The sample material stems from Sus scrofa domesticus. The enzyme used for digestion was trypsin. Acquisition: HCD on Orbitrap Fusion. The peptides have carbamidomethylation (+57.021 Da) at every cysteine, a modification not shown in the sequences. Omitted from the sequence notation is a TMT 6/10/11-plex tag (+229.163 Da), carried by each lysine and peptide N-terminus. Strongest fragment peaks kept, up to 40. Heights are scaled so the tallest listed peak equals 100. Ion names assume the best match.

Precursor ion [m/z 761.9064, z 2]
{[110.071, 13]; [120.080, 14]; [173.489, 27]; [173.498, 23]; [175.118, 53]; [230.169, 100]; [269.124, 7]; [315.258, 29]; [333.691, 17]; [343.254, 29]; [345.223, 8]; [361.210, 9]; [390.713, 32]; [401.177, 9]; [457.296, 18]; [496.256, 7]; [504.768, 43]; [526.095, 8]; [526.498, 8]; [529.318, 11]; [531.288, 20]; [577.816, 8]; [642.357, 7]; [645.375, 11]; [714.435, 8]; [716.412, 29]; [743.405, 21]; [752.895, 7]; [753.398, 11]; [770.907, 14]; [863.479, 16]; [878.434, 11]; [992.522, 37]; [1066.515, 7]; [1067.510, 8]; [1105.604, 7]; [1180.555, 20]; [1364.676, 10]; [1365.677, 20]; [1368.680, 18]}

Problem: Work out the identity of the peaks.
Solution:
175.118 → y1
531.288 → y4
878.434 → y7
1066.515 → y9
1180.555 → y10
343.254 → b1
457.296 → b2
645.375 → b4
716.412 → b5
863.479 → b6
992.522 → b7
1105.604 → b8
401.177 → y3-NH3
315.258 → a1
752.895 → precursor-H2O^2+
753.398 → precursor-NH3^2+
120.080 → imm. F
230.169 → whole tag
1067.510 → y9 M+1

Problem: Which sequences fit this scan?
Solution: INTSAFELNER (prob. 0.99)

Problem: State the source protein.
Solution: Titin (A0A480SN35), residues 26111 to 26121; the same sequence is also encoded elsewhere (other genes: 18).

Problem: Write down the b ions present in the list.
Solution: b1, b2, b4, b5, b6, b7 and b8.